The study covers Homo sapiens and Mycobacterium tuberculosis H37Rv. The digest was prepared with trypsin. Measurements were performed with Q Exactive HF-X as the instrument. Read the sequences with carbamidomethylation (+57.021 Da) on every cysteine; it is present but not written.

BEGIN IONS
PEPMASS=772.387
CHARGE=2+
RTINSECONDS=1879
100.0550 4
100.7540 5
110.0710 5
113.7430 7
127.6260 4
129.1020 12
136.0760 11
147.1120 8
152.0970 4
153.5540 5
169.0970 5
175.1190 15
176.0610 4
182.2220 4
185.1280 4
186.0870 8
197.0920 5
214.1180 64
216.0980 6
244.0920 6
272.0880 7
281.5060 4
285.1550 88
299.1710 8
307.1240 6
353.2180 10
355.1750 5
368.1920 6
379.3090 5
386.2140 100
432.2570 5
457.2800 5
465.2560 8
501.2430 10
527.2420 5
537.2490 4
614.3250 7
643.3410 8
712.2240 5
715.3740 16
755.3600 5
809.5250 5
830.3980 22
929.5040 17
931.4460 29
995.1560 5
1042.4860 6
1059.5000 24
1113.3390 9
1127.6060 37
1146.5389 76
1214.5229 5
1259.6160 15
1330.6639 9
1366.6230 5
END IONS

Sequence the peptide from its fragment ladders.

Neutral precursor mass: 1542.759 Da, from m/z 772.387 at charge 2+.

We read the y series from the C-terminus, starting from water plus a proton (19.018):
y1 175.1190: +156.1012 = R
y3 386.2140: +211.0950 = possibly N + P
y4 501.2430: +115.0290 = D
y5 614.3250: +113.0820 = L/I
y6 715.3740: +101.0490 = T
y7 830.3980: +115.0240 = D
y8 931.4460: +101.0480 = T
y9 1059.5000: +128.0540 = Q
y10 1146.5389: +87.0389 = S
y11 1259.6160: +113.0771 = L/I
y12 1330.6639: +71.0479 = A
Going from the last y ion to the whole peptide (MH+): 213.10 = possibly G + R, or N + V

With a proton (1.007) as the starting point, the b ladder from the N-terminus reads:
b2 214.1180: +213.1107 = possibly G + R, or N + V
b3 285.1550: +71.0370 = A

Reading, N- to C-terminus: (213.1107 Da)ALSQTDTLD(211.0950 Da)R (unresolved stretches are given as masses). L stands for leucine or isoleucine, which have the same mass.

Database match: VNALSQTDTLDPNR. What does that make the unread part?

- VN: calculated 213.111, observed 213.1107
- PN: calculated 211.096, observed 211.0950
Calculated mass 1542.764 Da; observed 1542.759 Da.

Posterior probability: 99%
Fragment assignments: [(386.2140, "y(3)"), (285.1550, "b(3)"), (1146.5389, "y(10)"), (214.1180, "b(2)"), (931.4460, "y(8)"), (1059.5000, "y(9)"), (830.3980, "y(7)"), (715.3740, "y(6)"), (1259.6160, "y(11)"), (175.1190, "y(1)"), (501.2430, "y(4)"), (1330.6639, "y(12)"), (299.1710, "internal NAL"), (186.0870, "internal NA"), (614.3250, "y(5)"), (1042.4860, "y(9)-NH3"), (216.0980, "internal SQ"), (197.0920, "b(2)-NH3"), (185.1280, "internal AL")]